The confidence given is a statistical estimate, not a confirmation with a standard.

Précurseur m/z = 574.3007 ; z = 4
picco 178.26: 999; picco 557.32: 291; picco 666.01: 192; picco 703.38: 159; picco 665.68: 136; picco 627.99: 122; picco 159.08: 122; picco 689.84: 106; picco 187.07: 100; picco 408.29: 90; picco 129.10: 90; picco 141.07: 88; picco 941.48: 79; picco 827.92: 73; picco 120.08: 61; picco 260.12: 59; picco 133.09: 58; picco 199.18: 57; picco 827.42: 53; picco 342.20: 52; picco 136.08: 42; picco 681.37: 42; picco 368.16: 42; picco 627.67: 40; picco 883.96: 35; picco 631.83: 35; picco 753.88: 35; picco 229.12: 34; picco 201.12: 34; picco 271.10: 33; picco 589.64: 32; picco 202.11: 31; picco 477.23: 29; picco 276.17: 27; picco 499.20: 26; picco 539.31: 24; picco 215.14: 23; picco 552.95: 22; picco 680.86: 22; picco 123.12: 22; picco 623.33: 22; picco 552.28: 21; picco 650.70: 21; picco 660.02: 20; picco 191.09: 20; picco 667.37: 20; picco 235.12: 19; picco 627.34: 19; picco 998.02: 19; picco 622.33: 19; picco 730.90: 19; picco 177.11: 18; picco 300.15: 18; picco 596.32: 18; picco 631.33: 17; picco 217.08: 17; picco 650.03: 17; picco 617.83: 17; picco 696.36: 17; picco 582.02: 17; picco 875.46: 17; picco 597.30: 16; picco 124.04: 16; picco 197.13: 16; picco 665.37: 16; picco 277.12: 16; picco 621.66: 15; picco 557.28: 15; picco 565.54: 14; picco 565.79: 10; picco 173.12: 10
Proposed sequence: GEIIDIFKPVRKHFDMPHD, probability 99%
Modified residues: none
Molecular formula: C105H160N28O28S
Monoisotopic mass: 2293.1678 Da
Error: +2.6 ppm
Bonds covered: 10 of 18
Protein match: Peptidyl-glycine alpha-amidating monooxygenase (PAM, P19021)
Protein positions: 766-784
Species: Homo sapiens
Order taken from the database: G1-E2, P9-D15, H18-D19
Fragment assignments:
  666.01 y(16)+++ iso1
  703.38 y(17)+++
  665.68 y(16)+++
  627.99 y(15)+++
  159.08 a(2)
  689.84 y(11)++
  187.07 b(2)
  941.48 y(15)++
  827.92 y(13)++ iso1
  120.08 immonium F
  827.42 y(13)++
  342.20 int. IID
  368.16 y(3)
  883.96 y(14)++
  753.88 y(12)++
  271.10 y(2)
  589.64 y(14)+++
  499.20 y(4)
  623.33 b(6)-H2O
  998.02 y(16)++
  300.15 b(3)

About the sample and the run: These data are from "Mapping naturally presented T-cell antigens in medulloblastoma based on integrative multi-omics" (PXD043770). The sample originates from Homo sapiens. The sample: material: brain tumor tissue; clinical group: medulloblastoma; extract: HLA class II immunoprecipitation (Tü39 and L243). Digestion enzyme: none used. Precursors were fragmented using HCD; instrument: Orbitrap Fusion Lumos.